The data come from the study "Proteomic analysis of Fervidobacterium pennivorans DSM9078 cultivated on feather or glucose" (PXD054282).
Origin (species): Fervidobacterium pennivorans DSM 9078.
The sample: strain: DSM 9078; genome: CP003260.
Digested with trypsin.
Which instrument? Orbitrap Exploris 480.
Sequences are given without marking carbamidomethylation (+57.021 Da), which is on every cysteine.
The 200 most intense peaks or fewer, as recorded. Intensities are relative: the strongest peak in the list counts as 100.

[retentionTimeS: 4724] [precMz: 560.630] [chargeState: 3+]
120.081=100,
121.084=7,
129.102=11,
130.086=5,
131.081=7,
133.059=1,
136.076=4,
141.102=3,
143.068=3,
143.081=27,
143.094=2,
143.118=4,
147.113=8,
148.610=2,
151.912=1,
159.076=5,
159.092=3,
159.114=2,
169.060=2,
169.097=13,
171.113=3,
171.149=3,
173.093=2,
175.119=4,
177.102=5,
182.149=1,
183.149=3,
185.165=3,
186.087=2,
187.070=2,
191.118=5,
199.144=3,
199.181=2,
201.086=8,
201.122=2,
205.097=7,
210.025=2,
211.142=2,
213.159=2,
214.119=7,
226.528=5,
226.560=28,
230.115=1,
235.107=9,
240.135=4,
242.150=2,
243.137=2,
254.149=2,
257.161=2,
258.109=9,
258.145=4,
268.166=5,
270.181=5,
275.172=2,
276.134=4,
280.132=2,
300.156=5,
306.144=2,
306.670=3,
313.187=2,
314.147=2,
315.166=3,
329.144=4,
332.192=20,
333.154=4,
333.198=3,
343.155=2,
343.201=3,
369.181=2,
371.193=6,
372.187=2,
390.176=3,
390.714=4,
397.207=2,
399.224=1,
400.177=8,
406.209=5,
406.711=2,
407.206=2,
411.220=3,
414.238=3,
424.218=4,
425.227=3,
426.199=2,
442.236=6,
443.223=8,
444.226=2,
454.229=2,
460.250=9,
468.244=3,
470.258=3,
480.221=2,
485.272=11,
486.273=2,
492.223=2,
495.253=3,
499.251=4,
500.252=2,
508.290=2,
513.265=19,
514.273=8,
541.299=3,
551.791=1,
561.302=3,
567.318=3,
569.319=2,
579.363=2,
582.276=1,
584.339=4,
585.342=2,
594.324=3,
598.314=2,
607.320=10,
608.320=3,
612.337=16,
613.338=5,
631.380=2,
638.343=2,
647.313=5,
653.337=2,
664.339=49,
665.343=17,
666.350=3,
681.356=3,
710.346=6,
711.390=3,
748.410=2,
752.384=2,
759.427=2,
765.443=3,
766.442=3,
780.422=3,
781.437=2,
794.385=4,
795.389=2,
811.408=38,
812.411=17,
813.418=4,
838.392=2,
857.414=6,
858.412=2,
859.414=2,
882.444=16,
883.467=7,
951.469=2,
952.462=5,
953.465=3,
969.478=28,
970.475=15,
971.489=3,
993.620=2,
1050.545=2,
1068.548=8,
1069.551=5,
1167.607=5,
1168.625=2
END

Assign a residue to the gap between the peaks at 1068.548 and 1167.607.
A residue mass of 99.068, that of valine (V), matches the observed gap of 99.059.

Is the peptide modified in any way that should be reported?
Nope.

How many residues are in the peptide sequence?
A total of 17 residues.

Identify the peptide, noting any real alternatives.
AAAEGIVVSAFGFQGQK
Certainty: 0.99

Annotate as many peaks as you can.
120.081 F immonium
664.339 y6
811.408 y7
969.478 y9
143.081 b2
332.192 y3
513.265 b6
812.411 y7 M+1
665.343 y6 M+1
612.337 b7
882.444 y8
970.475 y9 M+1
129.102 y1-H2O
485.272 a6
607.320 y5
460.250 y4
258.109 internal AEG
1068.548 y10
400.177 b5
201.086 internal AE
147.113 y1
443.223 y4-NH3
514.273 b6 M+1
131.081 internal SA-CO
205.097 internal FG
214.119 b3
121.084 F immonium M+1
442.236 y4-H2O
371.193 internal AEGI
952.462 y9-NH3
270.181 internal GIV
300.156 internal EGI
130.086 y1-NH3
613.338 b7 M+1
647.313 y6-NH3
1069.551 y10 M+1
177.102 internal FG-CO
159.076 internal SA
1167.607 y11
406.209 y7^2+
258.145 y2-NH3
276.134 internal FQ
143.118 internal GI-CO
813.418 y7 M+2
794.385 y7-NH3
333.154 internal GFQ
329.144 internal AAEG
584.339 a7
315.166 y3-NH3
171.149 internal VV-CO
185.165 internal IV-CO
390.176 internal GFQG
333.198 y3 M+1
171.113 internal GI
199.144 internal VV
711.390 b8
608.320 y5 M+1
780.422 b9-H2O
594.324 b7-H2O
666.350 y6 M+2
495.253 b6-H2O
953.465 y9-NH3 M+1
951.469 y9-H2O
486.273 a6 M+1
372.187 a5
275.172 y2
343.155 b4
257.161 y2-H2O
187.070 internal EG
585.342 a7 M+1
1050.545 y10-H2O
306.144 internal SAF
795.389 y7-NH3 M+1
406.711 y7^2+ M+1
169.060 internal EG-H2O
173.093 internal AE-CO
480.221 internal FGFQ
186.087 internal QG
314.147 internal QGQ
213.159 internal IV
444.226 y4-NH3 M+1
399.224 internal EGIV

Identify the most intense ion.
Ion F immonium is the peak at m/z 120.081: the immonium ion of phenylalanine.